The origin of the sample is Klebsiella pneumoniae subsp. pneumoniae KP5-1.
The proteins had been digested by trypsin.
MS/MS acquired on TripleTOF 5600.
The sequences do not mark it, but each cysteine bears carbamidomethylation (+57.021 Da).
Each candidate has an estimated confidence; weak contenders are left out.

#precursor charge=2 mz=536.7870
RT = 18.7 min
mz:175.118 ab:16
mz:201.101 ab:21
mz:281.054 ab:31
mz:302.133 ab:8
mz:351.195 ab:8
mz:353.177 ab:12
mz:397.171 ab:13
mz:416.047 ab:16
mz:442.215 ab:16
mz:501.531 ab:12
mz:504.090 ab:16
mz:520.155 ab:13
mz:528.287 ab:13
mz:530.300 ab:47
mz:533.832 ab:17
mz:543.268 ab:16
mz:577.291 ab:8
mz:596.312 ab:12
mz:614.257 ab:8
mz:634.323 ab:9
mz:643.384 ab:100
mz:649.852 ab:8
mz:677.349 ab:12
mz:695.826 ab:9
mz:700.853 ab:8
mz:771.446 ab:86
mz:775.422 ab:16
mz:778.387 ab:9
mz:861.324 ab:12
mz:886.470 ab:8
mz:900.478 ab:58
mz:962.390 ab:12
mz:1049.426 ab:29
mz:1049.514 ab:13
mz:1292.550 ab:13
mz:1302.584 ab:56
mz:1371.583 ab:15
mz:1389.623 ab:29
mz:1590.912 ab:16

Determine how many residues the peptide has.
Residues: 10.

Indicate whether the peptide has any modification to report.
No.

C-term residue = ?
Arginine (R)

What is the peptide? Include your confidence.
TAEQLANVAR [99%]

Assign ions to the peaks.
y1 (175.118); b3 (302.133); y5 (530.300); b5 (543.268); y6 (643.384); y7 (771.446); y8 (900.478)

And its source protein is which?
Transketolase (tktA_1, A0A2L1C0B8), residues 533 to 542 (not unique: other genes encoding it, 17).

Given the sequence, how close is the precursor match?
The error is -7.3 ppm relative to the theoretical m/z of 536.7909.

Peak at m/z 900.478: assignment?
m/z 900.478 represents y8, namely the last 8 residues (EQLANVAR), charge 1+.

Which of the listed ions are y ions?
y1, y5, y6, y7 and y8.